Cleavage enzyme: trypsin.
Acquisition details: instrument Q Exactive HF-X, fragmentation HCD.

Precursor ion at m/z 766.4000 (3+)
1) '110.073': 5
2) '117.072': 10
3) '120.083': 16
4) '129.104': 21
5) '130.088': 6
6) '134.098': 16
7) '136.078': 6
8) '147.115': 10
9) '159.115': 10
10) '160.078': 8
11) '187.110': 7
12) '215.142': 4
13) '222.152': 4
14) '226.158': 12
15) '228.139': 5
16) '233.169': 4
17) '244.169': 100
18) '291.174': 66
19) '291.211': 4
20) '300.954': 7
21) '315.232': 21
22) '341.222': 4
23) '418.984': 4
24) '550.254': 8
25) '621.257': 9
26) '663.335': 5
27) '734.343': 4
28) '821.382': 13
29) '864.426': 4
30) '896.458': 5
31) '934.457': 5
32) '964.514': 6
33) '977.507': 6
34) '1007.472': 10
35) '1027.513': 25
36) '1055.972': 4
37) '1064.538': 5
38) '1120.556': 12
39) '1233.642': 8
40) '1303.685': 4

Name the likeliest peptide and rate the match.
[Gln->pyro-Glu]-QMGIHLNTEIISLKDDFDPK, probability 0.99

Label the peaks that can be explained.
110.073: immonium H
120.083: immonium F
129.104: y1-H2O
130.088: y1-NH3
147.115: y1
226.158: y2-H2O
228.139: internal-LN
244.169: y2
550.254: b5
663.335: b6
864.426: y7
896.458: b16(2+)
977.507: y8
1007.472: b9
1027.513: b18(2+)
1064.538: y9
1120.556: b10
1233.642: b11

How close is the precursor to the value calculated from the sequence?
The deviation from the calculated m/z of 766.3876 is +16.2 ppm.

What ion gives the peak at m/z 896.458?
The ion at m/z 896.458 is b16(2+), corresponding to the first 16 residues (QMGIHLNTEIISLKDD), charge 2+.

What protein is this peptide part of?
Lipid II isoglutaminyl synthase (glutamine-hydrolyzing) subunit GatD (gatD, A0AAW9JP94, Carnobacterium maltaromaticum), residues 32 to 51.